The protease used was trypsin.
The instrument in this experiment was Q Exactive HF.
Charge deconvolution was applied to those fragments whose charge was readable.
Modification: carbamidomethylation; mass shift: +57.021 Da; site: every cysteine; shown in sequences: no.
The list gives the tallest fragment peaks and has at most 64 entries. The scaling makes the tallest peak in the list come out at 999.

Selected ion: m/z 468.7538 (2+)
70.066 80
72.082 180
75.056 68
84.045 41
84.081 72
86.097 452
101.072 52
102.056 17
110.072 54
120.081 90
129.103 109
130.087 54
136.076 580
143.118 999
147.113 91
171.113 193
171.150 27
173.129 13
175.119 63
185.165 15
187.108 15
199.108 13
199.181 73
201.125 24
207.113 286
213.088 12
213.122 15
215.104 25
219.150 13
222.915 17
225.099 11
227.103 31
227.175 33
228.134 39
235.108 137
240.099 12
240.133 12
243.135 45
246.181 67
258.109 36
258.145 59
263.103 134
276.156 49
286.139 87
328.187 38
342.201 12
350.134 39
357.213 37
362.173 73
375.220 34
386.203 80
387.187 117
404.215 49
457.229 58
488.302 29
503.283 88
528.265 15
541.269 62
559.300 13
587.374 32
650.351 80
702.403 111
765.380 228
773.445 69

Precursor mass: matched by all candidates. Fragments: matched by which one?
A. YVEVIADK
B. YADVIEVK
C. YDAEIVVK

Option B.

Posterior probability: 99%
Assigned peaks: [(136.076, "imm Y"), (86.097, "imm L/I"), (207.113, "a2"), (72.082, "imm V"), (235.108, "b2"), (702.403, "y6"), (129.103, "y1-H2O"), (147.113, "y1"), (286.139, "ADV internal"), (84.081, "imm K-NH3"), (773.445, "y7"), (246.181, "y2"), (457.229, "DVIE internal"), (130.087, "y1-NH3"), (84.045, "imm E-H2O"), (350.134, "b3"), (328.187, "DVI internal"), (357.213, "y3-H2O"), (375.220, "y3"), (587.374, "y5"), (488.302, "y4"), (102.056, "imm E"), (342.201, "VIE internal")]